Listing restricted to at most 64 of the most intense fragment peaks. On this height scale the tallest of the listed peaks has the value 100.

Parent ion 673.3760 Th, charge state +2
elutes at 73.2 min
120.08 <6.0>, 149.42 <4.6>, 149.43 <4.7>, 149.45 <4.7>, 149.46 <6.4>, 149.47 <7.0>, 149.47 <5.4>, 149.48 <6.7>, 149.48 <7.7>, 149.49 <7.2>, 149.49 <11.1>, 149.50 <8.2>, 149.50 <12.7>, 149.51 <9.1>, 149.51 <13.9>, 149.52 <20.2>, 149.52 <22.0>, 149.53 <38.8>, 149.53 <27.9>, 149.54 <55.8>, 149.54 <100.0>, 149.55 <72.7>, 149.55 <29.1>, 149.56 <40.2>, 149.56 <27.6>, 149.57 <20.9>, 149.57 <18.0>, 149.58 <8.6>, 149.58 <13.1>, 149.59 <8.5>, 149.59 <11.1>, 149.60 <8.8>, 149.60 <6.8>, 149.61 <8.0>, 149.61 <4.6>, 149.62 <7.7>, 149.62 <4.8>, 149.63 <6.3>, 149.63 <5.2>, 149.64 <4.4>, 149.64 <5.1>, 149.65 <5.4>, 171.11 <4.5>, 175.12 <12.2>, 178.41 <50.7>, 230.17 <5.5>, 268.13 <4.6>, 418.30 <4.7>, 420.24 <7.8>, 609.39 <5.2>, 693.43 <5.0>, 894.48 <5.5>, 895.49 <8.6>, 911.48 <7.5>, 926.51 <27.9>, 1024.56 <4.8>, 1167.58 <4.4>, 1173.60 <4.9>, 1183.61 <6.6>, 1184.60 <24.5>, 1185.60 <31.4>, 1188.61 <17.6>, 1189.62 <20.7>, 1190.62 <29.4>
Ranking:
- (tmtpro)-DLFSSGLFR [55%]
- something unlisted [45%]
Neutral mass: 1344.737 Da
Ion assignments:
- 175.12: y(1)
- 926.51: y(8)
- 420.24: b(1)
- 911.48: b(6)
- 1024.56: b(7)
- 120.08: imm. F

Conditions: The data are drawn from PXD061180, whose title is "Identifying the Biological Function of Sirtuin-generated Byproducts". The sample originates from Homo sapiens. Sample details: strain: HCT116; material: cell lysate; extract: soluble fraction after 48-58 °C heat gradient; multiplexed treatments: water control, O-acetyl-ADP-ribose, ADP-ribose, nicotinamide, NAD, AMP (1 mM each). Protease: trypsin. Instrument: Orbitrap Fusion Lumos, HCD.